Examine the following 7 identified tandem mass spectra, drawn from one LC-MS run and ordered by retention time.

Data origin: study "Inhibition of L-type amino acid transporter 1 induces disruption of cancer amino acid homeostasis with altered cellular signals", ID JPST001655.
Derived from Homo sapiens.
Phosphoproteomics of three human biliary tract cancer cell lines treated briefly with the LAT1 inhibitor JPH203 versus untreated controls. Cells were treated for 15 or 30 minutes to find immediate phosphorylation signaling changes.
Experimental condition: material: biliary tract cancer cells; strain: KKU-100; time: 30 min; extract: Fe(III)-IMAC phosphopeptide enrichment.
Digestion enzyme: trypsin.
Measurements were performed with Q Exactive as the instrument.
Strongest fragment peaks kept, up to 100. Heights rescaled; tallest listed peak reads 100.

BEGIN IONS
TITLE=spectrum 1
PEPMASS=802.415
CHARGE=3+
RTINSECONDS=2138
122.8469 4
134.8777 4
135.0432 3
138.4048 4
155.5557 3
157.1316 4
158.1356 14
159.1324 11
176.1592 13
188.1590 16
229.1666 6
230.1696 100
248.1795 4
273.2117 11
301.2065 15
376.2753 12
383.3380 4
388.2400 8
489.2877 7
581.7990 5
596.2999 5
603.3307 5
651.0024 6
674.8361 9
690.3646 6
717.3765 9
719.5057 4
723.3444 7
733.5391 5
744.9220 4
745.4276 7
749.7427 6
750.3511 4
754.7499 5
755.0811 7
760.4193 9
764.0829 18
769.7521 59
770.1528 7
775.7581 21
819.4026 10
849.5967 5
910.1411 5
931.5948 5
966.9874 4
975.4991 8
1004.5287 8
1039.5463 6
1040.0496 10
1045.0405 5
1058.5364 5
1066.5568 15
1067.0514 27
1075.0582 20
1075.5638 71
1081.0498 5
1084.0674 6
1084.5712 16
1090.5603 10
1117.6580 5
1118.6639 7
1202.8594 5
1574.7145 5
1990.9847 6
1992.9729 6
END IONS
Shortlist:
  (tmt)-ASTNSETNRGES(ph)EK(tmt)K(tmt) [0.98]
Modified residues: a TMT 6/10/11-plex tag on the N-terminus, phosphorylation on S12, a TMT 6/10/11-plex tag on K14 and a TMT 6/10/11-plex tag on K15; Calculated monoisotopic mass: 2404.2204 Da; Matched intensity: 38%; Organism: Homo sapiens; Observed mass: 2404.223 Da
Explained peaks:
intact tag 230.1696
precursor-H3PO4+++ 769.7521
b1 301.2065
y1 376.2753
a1 273.2117
b6 819.4026
b2 388.2400
y9-H3PO4++ isotope 745.4276
y6-H3PO4 isotope 1118.6639
b12-H3PO4++ 723.3444
b3 489.2877
b5 690.3646
y6-H3PO4 1117.6580
b4 603.3307
y4-H3PO4 931.5948
y2 733.5391
b13-H3PO4 1574.7145
y9-H3PO4++ 744.9220

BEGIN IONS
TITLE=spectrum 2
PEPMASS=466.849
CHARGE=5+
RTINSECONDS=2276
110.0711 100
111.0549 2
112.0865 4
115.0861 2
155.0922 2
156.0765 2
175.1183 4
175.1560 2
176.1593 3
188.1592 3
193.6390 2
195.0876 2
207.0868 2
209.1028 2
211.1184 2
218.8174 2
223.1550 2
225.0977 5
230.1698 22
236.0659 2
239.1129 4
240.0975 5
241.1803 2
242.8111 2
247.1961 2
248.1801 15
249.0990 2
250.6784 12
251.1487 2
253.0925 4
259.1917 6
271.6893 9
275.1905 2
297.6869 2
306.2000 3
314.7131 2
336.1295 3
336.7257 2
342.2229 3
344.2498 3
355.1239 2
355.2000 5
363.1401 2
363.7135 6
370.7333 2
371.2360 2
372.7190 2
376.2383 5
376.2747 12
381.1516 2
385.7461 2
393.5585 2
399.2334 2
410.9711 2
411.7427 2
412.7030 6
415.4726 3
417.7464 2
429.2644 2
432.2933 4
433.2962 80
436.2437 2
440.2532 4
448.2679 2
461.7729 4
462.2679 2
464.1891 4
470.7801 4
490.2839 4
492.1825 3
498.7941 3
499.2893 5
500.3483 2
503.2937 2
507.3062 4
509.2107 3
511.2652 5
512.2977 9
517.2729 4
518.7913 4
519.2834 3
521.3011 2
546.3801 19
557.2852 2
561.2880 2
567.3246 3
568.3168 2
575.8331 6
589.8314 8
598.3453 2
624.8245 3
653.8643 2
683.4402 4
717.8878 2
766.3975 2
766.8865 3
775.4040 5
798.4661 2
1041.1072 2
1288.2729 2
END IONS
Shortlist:
  (tmt)-RRS(ph)DLTTHQQDHLGK(tmt) [0.98]
Modified residues: a TMT 6/10/11-plex tag on the N-terminus, phosphorylation on S3 and a TMT 6/10/11-plex tag on K15; Calculated monoisotopic mass: 2329.2058 Da; Matched intensity: 60%; Organism: Homo sapiens; Observed mass: 2329.209 Da
Explained peaks:
Imm-H 110.0711
y2 433.2962
intact tag 230.1698
y3 546.3801
y1 376.2747
b2++ 271.6893
b8-H3PO4++ 589.8314
b4++ 412.7030
b4-H3PO4++ 363.7135
int(DH-CO) 225.0977
b11-H3PO4++ 775.4040
y7-H2O++ 518.7913
Imm-R-NH3 112.0865
b6-H3PO4++ 470.7801
int(TH) 239.1129
int(DH) 253.0925
y4 683.4402
int(HQQD) 509.2107
b3-H3PO4++ 306.2000
y4++ 342.2229
y7-NH3++ 519.2834
int(HL-CO) 223.1550
b7-H2O++ 561.2880
b7-H3PO4++ 521.3011
int(HL) 251.1487
b1++ 193.6390
int(QDH) 381.1516
b9-H3PO4++ 653.8643
int(TH-CO) 211.1184
b10-H3PO4++ 717.8878
y5 798.4661

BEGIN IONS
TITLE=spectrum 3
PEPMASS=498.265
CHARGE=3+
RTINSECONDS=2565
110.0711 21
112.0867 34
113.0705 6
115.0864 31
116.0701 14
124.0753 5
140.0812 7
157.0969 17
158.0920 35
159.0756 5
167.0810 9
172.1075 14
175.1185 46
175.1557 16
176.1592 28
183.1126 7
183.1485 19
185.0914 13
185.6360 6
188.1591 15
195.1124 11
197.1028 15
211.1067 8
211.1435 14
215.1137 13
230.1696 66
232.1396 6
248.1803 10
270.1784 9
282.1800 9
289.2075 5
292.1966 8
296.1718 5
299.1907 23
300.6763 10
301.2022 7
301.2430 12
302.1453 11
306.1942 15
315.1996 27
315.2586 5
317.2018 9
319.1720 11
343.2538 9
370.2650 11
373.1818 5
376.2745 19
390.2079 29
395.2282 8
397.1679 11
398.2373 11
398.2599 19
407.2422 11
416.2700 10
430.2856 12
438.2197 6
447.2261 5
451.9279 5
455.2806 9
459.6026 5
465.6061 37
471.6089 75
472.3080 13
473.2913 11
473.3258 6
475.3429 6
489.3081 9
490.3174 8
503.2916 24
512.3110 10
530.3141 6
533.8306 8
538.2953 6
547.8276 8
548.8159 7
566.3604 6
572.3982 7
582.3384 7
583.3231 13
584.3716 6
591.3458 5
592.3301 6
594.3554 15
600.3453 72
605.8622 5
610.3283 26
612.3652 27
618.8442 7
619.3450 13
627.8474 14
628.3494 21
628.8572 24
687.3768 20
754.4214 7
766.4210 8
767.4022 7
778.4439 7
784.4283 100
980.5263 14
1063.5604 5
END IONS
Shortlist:
  (tmt)-S(ph)VGRPSPLASGR [0.99]
Modified residues: a TMT 6/10/11-plex tag on the N-terminus and phosphorylation on S1; Calculated monoisotopic mass: 1491.7762 Da; Matched intensity: 44%; Organism: Homo sapiens; Observed mass: 1491.773 Da
Explained peaks:
y8 784.4283
y6 600.3453
intact tag 230.1696
y1 175.1185
precursor-H3PO4+++ 465.6061
y1-NH3 158.0920
Imm-R-NH3 112.0867
y4 390.2079
y5 503.2916
y7 687.3768
b2-H3PO4 398.2599
b4-H3PO4++ 306.1942
y10-NH3 980.5263
y2-NH3 215.1137
y6-NH3 583.3231
y3 319.1720
b1 397.1679
b6-H3PO4++ 398.2373
y3-NH3 302.1453
y6++ 300.6763
int(PLA) 282.1800
b3-H3PO4 455.2806
y8-H2O 766.4210
int(PSPL) 395.2282
y8-NH3 767.4022
y11++ 548.8159
y6-H2O 582.3384
b6-H2O++ 438.2197
y2 232.1396
b6++ 447.2261
y4-NH3 373.1818

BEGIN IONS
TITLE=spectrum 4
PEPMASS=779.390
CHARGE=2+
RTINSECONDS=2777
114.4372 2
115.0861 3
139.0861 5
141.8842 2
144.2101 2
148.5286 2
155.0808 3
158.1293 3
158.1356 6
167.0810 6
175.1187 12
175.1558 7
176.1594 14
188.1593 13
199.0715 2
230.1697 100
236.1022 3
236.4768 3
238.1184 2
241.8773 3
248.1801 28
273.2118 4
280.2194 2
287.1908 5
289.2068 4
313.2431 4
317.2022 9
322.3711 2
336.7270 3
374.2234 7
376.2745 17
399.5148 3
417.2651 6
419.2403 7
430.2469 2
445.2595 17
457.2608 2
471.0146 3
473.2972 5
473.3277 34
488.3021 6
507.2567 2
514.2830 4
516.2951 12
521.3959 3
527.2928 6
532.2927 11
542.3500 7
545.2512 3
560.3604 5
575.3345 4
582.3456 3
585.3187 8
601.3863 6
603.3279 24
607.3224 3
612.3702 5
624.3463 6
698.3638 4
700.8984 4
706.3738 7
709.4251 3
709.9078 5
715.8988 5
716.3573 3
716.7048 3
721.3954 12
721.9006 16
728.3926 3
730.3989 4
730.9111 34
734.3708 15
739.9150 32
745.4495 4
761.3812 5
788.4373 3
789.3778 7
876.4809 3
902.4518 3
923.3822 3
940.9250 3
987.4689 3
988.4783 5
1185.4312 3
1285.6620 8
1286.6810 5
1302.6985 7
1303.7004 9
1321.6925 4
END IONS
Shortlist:
  (tmt)-SGAASMPS(ph)SPK(tmt) [0.85]
  (tmt)-SGAASMPSS(ph)PK(tmt) [0.15]
Modified residues: a TMT 6/10/11-plex tag on the N-terminus, phosphorylation on S8 and a TMT 6/10/11-plex tag on K11; Calculated monoisotopic mass: 1556.7675 Da; Matched intensity: 42%; Organism: Homo sapiens; Observed mass: 1556.765 Da
Explained peaks for the first candidate:
intact tag 230.1697
y2 473.3277
b5 603.3279
b3 445.2595
y1 376.2745
b6 734.3708
b4 516.2951
b1 317.2022
b5-H2O 585.3187
a6 706.3738
b2 374.2234
y3-H2O 542.3500
a3 417.2651
a4 488.3021
y3 560.3604
a5 575.3345
a1 289.2068
precursor-H3PO4++ 730.3989
b6-H2O 716.3573
b9-H3PO4 987.4689

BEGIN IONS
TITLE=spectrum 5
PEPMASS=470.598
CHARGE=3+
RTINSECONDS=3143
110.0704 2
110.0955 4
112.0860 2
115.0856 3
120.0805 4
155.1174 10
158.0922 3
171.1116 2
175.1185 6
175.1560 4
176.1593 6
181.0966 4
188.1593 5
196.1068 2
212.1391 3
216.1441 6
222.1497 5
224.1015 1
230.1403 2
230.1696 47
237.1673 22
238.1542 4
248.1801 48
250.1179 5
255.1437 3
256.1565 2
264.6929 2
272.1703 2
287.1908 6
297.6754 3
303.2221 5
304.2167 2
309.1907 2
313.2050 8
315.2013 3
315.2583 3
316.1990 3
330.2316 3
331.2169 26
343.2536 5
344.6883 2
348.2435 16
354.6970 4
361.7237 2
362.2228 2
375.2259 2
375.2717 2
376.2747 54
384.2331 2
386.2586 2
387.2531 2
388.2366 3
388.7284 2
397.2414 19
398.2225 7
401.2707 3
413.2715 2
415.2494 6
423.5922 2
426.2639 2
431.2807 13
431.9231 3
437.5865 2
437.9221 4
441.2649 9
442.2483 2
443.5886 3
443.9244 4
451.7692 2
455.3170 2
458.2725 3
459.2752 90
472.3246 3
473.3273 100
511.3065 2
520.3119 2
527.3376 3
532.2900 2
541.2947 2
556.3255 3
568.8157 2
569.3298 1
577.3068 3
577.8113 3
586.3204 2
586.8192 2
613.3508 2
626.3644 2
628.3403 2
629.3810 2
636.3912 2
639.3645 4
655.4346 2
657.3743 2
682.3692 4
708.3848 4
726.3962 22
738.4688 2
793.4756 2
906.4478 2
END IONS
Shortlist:
  (tmt)-TQPTS(ph)LPK(tmt) [0.90]
  (tmt)-TQPT(ph)SLPK(tmt) [0.10]
Modified residues: a TMT 6/10/11-plex tag on the N-terminus, phosphorylation on S5 and a TMT 6/10/11-plex tag on K8; Calculated monoisotopic mass: 1408.7733 Da; Matched intensity: 56%; Organism: Homo sapiens; Observed mass: 1408.772 Da
Explained peaks for the first candidate:
y2 473.3273
b2 459.2752
y1 376.2747
intact tag 230.1696
b1 331.2169
y2++ 237.1673
b5-H3PO4 726.3962
a2 431.2807
b2-H2O 441.2649
a1 303.2221
b4-H2O 639.3645
b3 556.3255
b4 657.3743
y4-H3PO4 655.4346
y2-H2O 455.3170
b2-NH3 442.2483
a4 629.3810

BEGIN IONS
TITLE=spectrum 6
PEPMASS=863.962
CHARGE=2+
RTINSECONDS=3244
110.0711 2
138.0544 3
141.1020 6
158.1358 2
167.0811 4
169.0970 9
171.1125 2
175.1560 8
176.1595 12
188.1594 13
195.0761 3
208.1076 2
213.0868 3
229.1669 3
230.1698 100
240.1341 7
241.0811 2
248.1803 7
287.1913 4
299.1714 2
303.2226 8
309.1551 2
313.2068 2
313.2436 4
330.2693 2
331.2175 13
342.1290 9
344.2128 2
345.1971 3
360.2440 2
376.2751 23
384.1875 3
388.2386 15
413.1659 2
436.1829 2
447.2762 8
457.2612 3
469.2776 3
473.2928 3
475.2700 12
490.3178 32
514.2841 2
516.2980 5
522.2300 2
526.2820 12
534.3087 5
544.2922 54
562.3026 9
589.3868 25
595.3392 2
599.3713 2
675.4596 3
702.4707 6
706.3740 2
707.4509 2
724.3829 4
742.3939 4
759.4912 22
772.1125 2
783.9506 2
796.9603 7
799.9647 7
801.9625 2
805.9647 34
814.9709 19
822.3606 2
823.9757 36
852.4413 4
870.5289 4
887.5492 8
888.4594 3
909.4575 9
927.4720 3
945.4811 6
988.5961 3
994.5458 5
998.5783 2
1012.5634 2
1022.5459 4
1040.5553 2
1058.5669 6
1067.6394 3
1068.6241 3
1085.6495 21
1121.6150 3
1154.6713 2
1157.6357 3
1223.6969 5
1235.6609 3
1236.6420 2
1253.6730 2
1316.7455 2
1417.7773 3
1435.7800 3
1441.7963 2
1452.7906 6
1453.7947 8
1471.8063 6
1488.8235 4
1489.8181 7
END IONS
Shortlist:
  (tmt)-TGSS(ph)PTQGIVNK(tmt) [0.99]
Modified residues: a TMT 6/10/11-plex tag on the N-terminus, phosphorylation on S4 and a TMT 6/10/11-plex tag on K12; Calculated monoisotopic mass: 1725.9068 Da; Matched intensity: 53%; Organism: Homo sapiens; Observed mass: 1725.909 Da
Explained peaks:
intact tag 230.1698
b4-H3PO4 544.2922
y2 490.3178
y3 589.3868
y1 376.2751
y5 759.4912
y8 1085.6495
precursor-H3PO4++ 814.9709
b2 388.2386
b1 331.2175
b3 475.2700
a1 303.2226
a3 447.2762
y6 887.5492
y4 702.4707
y6-NH3 870.5289
b6-H3PO4 742.3939
y8-H2O 1067.6394
y2-NH3 473.2928
b3-H2O 457.2612
y7 988.5961
b8-H3PO4 927.4720
y8-NH3 1068.6241
int(PTQG) 384.1875
int(QGI) 299.1714
a2 360.2440
b9-H3PO4 1040.5553
b6-H2O 822.3606
b11-H3PO4 1253.6730
y9-H3PO4 1154.6713

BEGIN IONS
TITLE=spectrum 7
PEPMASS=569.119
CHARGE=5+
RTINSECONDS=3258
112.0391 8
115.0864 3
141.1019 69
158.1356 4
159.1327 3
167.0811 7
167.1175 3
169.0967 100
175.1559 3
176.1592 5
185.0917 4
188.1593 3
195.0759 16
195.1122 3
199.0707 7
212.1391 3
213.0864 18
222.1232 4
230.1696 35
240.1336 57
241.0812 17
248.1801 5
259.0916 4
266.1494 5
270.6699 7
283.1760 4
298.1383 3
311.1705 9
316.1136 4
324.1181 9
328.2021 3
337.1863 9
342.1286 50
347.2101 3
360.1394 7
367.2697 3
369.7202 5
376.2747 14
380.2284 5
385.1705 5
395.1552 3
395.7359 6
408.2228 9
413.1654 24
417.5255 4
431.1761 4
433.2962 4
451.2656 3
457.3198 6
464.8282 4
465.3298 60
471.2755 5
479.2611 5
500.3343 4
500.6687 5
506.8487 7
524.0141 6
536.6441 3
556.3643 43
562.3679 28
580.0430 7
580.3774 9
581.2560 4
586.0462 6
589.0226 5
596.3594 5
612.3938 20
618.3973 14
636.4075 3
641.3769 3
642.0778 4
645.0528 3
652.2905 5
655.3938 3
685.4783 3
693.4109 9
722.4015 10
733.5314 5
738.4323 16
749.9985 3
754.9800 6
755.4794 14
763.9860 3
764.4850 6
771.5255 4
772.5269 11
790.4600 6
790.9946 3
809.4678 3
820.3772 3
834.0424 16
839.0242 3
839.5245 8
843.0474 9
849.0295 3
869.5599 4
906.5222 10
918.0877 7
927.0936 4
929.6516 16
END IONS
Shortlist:
  (ac)-SETAPAAPAAPAPAEK(tmt)T(ph)PVK(tmt)K(tmt) [0.99]
Modified residues: acetylation on the N-terminus, a TMT 6/10/11-plex tag on K16, phosphorylation on T17, a TMT 6/10/11-plex tag on K20 and a TMT 6/10/11-plex tag on K21; Calculated monoisotopic mass: 2840.5657 Da; Matched intensity: 39%; Organism: Homo sapiens; Observed mass: 2840.559 Da
Explained peaks:
y4++ 465.3298
int(APA) 240.1336
b3-H2O 342.1286
intact tag 230.1696
b4-H2O 413.1654
b2-H2O 241.0812
y4 929.6516
y9-H3PO4++ 834.0424
y1 376.2747
int(APAA) 311.1705
int(PAAPA) 408.2228
int(PAAP) 337.1863
b3 360.1394
y11-H3PO4++ 918.0877
y5-H3PO4++ 506.8487
int(PAAPAA) 479.2611
y9+++ 589.0226
int(PAP) 266.1494
b7-H2O 652.2905
y2 733.5314
b2 259.0916
b4 431.1761
y10-H3PO4++ 869.5599
b6-H2O 581.2560
y6-H3PO4++ 685.4783
y2++ 367.2697
b9-H2O 820.3772
int(PAEK(tmt)) 655.3938
y7-H3PO4++ 749.9985
int(PAE) 298.1383
y11+++ 645.0528